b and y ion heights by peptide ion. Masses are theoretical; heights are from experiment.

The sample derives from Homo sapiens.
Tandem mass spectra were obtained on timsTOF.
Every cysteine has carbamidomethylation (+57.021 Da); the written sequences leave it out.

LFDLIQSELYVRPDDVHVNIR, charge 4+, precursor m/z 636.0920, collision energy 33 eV
	261.160;35 [b2]
	319.690;100 [y5^2]
	369.224;98 [y6^2]
	376.187;93 [b3]
	402.246;46 [y3]
	489.271;77 [b4]
	501.314;77 [y4]
	638.373;66 [y5]
	660.363;82 [y11^2]
	737.442;34 [y6]
	741.894;80 [y12^2]
	798.436;52 [y13^2]
	852.469;46 [y7]
	862.958;51 [y14^2]
	906.474;95 [y15^2]
	970.503;71 [y16^2]
	1027.045;50 [y17^2]
	1064.548;37 [y9]

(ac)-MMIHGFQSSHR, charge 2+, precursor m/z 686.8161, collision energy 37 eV
	305.099;76 [b2]
	399.210;44 [y3]
	418.183;40 [b3]
	486.242;67 [y4]
	555.242;54 [b4]
	612.263;52 [b5]
	614.300;94 [y5]
	759.332;15 [b6]
	761.369;44 [y6]
	818.390;100 [y7]
	887.390;7 [b7]
	955.449;65 [y8]
	974.422;56 [b8]
	1068.533;54 [y9]

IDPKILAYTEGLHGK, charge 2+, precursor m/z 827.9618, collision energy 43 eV
	454.266;63 [b4]
	454.277;100 [y4]
	567.350;19 [b5]
	680.434;65 [b6]
	1088.573;45 [y10]
	1201.646;7 [b11]
	1201.658;47 [y11]

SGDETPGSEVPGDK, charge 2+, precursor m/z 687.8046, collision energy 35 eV
	260.088;29 [b3]
	319.161;33 [y3]
	389.130;52 [b4]
	416.214;98 [y4]
	490.178;71 [b5]
	515.282;35 [y5]
	587.231;31 [b6]
	731.284;22 [b8]
	731.357;55 [y7]
	788.378;58 [y8]
	885.431;100 [y9]
	959.395;45 [b10]
	986.479;17 [y10]
	1056.448;23 [b11]

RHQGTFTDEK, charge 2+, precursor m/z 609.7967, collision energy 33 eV
	276.155;67 [y2]
	391.182;54 [y3]
	422.226;59 [b3]
	580.295;35 [b5]
	639.298;47 [y5]
	727.363;53 [b6]
	797.368;34 [y7]
	828.411;45 [b7]
	925.426;30 [y8]
	943.438;100 [b8]
	1062.485;45 [y9]
	1072.481;86 [b9]

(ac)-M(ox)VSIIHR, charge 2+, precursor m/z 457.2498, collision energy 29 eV
	312.178;62 [y2]
	376.154;21 [b3]
	425.262;29 [y3]
	489.238;100 [b4]
	538.346;22 [y4]
	602.322;48 [b5]
	625.378;12 [y5]
	739.381;33 [b6]

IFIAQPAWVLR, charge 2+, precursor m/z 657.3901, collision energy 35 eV
	261.160;27 [b2]
	288.203;41 [y2]
	374.244;21 [b3]
	387.271;18 [y3]
	445.281;36 [b4]
	573.351;20 [y4]
	644.388;53 [y5]
	741.429;15 [b7]
	741.441;100 [y6]
	869.499;64 [y7]
	940.536;49 [y8]
	1053.620;10 [y9]

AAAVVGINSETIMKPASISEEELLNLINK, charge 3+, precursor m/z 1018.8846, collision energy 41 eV
	261.156;89 [y2]
	313.187;46 [b4]
	412.255;90 [b5]
	469.277;100 [b6]
	582.361;51 [b7]
	601.367;78 [y5]
	696.404;39 [b8]
	714.451;59 [y6]
	777.421;61 [b16^2]
	783.436;73 [b9]
	827.535;44 [y7]
	835.454;82 [y15^2]
	899.501;88 [y16^2]
	912.479;66 [b10]
	1013.526;36 [b11]
	1072.088;25 [y19^2]
	1171.101;48 [b23^2]
	1180.125;75 [y21^2]
	1214.663;23 [y10]
	1227.643;42 [b24^2]
	1237.146;93 [y22^2]
	1257.651;38 [b13]
	1322.199;76 [y24^2]
	1371.733;50 [y25^2]

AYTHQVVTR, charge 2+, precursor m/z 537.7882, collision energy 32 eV
	473.214;37 [b4]
	474.303;68 [y4]
	601.273;64 [b5]
	602.362;100 [y5]
	700.341;39 [b6]
	739.421;58 [y6]
	799.410;27 [b7]
	840.469;47 [y7]
	1003.532;42 [y8]

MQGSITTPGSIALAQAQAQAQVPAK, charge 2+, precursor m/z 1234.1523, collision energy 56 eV
	260.106;77 [b2]
	315.203;55 [y3]
	404.160;45 [b4]
	414.271;27 [y4]
	517.244;39 [b5]
	542.330;18 [y5]
	613.367;22 [y6]
	719.339;29 [b7]
	741.425;100 [y7]
	812.462;28 [y8]
	816.392;89 [b8]
	873.413;9 [b9]
	940.521;59 [y9]
	1011.558;68 [y10]
	1073.530;16 [b11]
	1139.617;38 [y11]
	1210.654;20 [y12]
	1257.651;41 [b13]
	1323.738;9 [y13]
	1456.746;37 [b15]

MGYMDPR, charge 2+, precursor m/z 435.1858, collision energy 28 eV
	272.172;100 [y2]
	352.133;33 [b3]
	387.199;37 [y3]
	483.173;18 [b4]
	518.239;71 [y4]
	681.302;42 [y5]
	738.324;24 [y6]

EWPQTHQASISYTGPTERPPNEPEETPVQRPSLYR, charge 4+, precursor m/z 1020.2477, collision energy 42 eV
	608.844;94 [y10^2]
	635.351;72 [y5]
	907.406;51 [b7]
	978.443;29 [b8]
	1005.008;100 [y17^2]
	1018.579;21 [y8]
	1178.559;52 [b10]